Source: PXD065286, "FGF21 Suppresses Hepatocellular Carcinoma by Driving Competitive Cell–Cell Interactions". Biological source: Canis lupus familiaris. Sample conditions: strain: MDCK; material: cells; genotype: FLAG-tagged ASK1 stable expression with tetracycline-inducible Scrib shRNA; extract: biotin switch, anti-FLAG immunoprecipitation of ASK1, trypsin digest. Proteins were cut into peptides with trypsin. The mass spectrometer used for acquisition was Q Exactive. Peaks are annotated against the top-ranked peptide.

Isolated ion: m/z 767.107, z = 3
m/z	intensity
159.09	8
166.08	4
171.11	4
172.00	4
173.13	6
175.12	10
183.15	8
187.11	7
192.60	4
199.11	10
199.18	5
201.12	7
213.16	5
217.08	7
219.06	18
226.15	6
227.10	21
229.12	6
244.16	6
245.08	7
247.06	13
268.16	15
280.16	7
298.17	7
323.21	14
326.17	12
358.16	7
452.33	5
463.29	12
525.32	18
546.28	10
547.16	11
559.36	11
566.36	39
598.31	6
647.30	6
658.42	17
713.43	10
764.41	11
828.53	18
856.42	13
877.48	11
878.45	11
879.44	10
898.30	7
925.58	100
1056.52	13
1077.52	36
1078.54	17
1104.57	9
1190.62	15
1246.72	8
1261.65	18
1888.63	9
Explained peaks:
- 175.12: y1
- 559.36: y5
- 658.42: y6
- 828.53: y8
- 925.58: y9
- 463.29: y9(2+)
- 245.08: b2
- 358.16: b3
- 878.45: b8
- 1077.52: b11
- 1190.62: b12
- 1261.65: b13
- 217.08: a2
- 268.16: internal-LPG
Shortlist:
1. DELLAQHAAGALALPGLVAVLTR (99%)
Molecular formula: C103H175N29O30
Calculated monoisotopic mass: 2298.3060 Da
Share of listed intensity explained: 42%
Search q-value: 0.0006
Precursor neutral mass: 2298.299 Da